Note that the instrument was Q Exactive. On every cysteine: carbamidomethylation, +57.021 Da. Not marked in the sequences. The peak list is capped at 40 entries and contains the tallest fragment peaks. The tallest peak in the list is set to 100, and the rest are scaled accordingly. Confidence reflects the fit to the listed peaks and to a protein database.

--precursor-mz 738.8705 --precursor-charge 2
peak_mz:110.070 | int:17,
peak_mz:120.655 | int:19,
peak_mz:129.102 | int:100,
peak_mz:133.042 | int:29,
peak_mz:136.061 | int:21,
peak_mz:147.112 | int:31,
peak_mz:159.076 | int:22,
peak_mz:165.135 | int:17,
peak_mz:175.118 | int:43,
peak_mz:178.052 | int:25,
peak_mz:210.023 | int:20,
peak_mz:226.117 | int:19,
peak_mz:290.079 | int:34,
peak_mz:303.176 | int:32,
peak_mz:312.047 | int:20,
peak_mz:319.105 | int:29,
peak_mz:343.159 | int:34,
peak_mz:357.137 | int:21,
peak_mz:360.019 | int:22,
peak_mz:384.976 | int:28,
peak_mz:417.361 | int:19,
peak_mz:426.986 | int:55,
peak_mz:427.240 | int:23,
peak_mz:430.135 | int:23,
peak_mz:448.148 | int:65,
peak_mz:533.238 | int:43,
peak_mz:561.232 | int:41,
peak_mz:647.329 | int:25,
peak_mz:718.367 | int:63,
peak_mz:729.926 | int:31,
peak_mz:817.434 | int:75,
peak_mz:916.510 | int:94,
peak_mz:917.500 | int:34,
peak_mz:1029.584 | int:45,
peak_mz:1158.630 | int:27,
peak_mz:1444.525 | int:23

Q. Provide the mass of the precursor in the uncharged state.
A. First m/z − 1.00728, then × 2: 1475.726 Da.

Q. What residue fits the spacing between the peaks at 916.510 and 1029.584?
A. Gap of 113.074 observed, consistent with residue mass 113.084 for leucine or isoleucine (L/I).

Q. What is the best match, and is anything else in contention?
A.
1. TGCEIVVAEGDKAK, secure, 99%

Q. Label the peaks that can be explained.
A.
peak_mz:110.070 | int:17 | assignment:unassigned,
peak_mz:120.655 | int:19 | assignment:unassigned,
peak_mz:129.102 | int:100 | assignment:y1-H2O+,
peak_mz:133.042 | int:29 | assignment:immonium C(cam),
peak_mz:136.061 | int:21 | assignment:unassigned,
peak_mz:147.112 | int:31 | assignment:y1+,
peak_mz:159.076 | int:22 | assignment:b2+,
peak_mz:165.135 | int:17 | assignment:unassigned,
peak_mz:175.118 | int:43 | assignment:unassigned,
peak_mz:178.052 | int:25 | assignment:unassigned,
peak_mz:210.023 | int:20 | assignment:unassigned,
peak_mz:226.117 | int:19 | assignment:unassigned,
peak_mz:290.079 | int:34 | assignment:int. CE,
peak_mz:303.176 | int:32 | assignment:unassigned,
peak_mz:312.047 | int:20 | assignment:unassigned,
peak_mz:319.105 | int:29 | assignment:b3+,
peak_mz:343.159 | int:34 | assignment:unassigned,
peak_mz:357.137 | int:21 | assignment:unassigned,
peak_mz:360.019 | int:22 | assignment:unassigned,
peak_mz:384.976 | int:28 | assignment:unassigned,
peak_mz:417.361 | int:19 | assignment:unassigned,
peak_mz:426.986 | int:55 | assignment:unassigned,
peak_mz:427.240 | int:23 | assignment:unassigned,
peak_mz:430.135 | int:23 | assignment:b4-H2O+,
peak_mz:448.148 | int:65 | assignment:b4+,
peak_mz:533.238 | int:43 | assignment:a5+,
peak_mz:561.232 | int:41 | assignment:b5+,
peak_mz:647.329 | int:25 | assignment:y6+,
peak_mz:718.367 | int:63 | assignment:y7+,
peak_mz:729.926 | int:31 | assignment:unassigned,
peak_mz:817.434 | int:75 | assignment:y8+,
peak_mz:916.510 | int:94 | assignment:y9+,
peak_mz:917.500 | int:34 | assignment:y9+ iso1,
peak_mz:1029.584 | int:45 | assignment:y10+,
peak_mz:1158.630 | int:27 | assignment:y11+,
peak_mz:1444.525 | int:23 | assignment:unassigned

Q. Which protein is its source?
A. Cell division protein FtsY homolog, chloroplastic (CPFTSY, O80842), residues 218 to 231.